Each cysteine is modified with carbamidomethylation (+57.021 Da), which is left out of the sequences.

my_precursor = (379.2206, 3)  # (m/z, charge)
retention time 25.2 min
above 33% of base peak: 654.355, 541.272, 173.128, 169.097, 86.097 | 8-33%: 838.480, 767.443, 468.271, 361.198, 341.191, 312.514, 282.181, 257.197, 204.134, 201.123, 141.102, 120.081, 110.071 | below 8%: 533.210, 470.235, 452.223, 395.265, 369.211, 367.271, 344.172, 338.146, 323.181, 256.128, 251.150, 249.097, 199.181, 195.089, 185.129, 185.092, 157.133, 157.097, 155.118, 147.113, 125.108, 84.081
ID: LSPALIAEHGK
Reliability: 0.99
Elemental formula: C51H86N14O15 | Monoisotopic mass: 1134.6397 Da | Explained intensity: 87% | Bonds covered: 9 of 10 | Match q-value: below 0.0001 | From protein: Activator of Hsp90 ATPase AHSA1-like N-terminal domain-containing protein (SMACR_00671, A0A8S8ZWQ8) | Protein's organism: Sordaria macrospora | Precursor neutral mass: 1134.640 Da
Explained peaks: 84.081 -> immonium K-NH3; 86.097 -> immonium L/I; 110.071 -> immonium H; 141.102 -> int. PA-CO; 147.113 -> y(1); 157.097 -> int. SP-CO; 157.133 -> int. AL-CO; 169.097 -> int. PA; 173.128 -> a(2); 185.092 -> int. SP; 185.129 -> int. AL; 195.089 -> int. HG; 201.123 -> b(2); 204.134 -> y(2); 256.128 -> int. SPA; 282.181 -> int. PAL; 312.514 -> y(9) 3+; 323.181 -> y(3)-H2O; 338.146 -> int. AEH; 341.191 -> y(3); 369.211 -> b(4); 395.265 -> int. PALI; 452.223 -> y(4)-H2O; 468.271 -> y(9) 2+; 470.235 -> y(4); 541.272 -> y(5); 654.355 -> y(6); 767.443 -> y(7); 838.480 -> y(8)

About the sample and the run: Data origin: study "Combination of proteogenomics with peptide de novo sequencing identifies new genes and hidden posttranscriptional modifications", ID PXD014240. The biological material was derived from Sordaria macrospora. Sample conditions: strain: R19027 (wild type); genotype: wild type; genome: PRJNA391581; material: mycelium; time: 7 days; medium: BMM liquid medium; method: trypsin digestion, pH 8. The digestion used trypsin.